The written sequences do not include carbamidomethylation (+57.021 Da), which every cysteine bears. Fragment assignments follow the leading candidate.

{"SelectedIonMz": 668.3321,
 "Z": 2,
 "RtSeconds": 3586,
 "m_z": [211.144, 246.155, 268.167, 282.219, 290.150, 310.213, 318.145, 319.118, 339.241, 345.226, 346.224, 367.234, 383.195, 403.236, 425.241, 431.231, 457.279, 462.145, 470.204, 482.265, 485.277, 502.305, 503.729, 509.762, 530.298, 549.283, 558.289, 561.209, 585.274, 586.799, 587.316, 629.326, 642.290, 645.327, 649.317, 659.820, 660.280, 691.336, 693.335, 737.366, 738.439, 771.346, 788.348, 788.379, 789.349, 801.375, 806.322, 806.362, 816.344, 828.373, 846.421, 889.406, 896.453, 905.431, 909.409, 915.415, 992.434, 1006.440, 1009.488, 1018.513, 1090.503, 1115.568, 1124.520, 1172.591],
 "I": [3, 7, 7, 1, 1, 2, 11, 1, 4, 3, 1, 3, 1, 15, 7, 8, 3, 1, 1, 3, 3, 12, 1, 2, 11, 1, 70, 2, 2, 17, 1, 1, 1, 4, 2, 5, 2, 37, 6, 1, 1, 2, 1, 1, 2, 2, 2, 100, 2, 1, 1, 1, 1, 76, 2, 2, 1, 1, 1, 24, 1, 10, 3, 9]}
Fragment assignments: int. PL (211.14) | y2 (246.16) | int. GPL (268.17) | a3 (290.15) | int. PLV (310.21) | b3 (318.15) | y3 (345.23) | int. GPLV (367.23) | a4 (403.24) | int. PLVD (425.24) | b4 (431.23) | int. DCW (462.15) | a5 (502.31) | y8++ (509.76) | b5 (530.30) | y9-H2O++ (549.28) | y9++ (558.29) | int. VDCW (561.21) | int. PLVDC (585.27) | y10++ (586.80) | b6 (645.33) | p-NH3++ (659.82) | y5 (691.34) | int. PLVDCW (771.35) | y6-H2O (788.35) | y6 (806.36) | y7 (905.43) | y8 (1018.51) | b9 (1090.50) | y9 (1115.57) | y10 (1172.59)
Ranked matches:
#1 YGPLVDCWVAR | very strong, 99%
Calculated mass: 1334.6441 Da
Bond coverage: 8 of 10
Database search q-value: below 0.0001
Measured neutral mass: 1334.650 Da
Order not fixed by the main ion series: C7-W8, A10-R11

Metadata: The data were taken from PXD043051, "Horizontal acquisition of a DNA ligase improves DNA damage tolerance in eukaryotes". Species: Adineta vaga. Recorded for this sample: material: whole animal soluble protein extract. Peptides were generated by digestion with trypsin. Run on timsTOF Pro.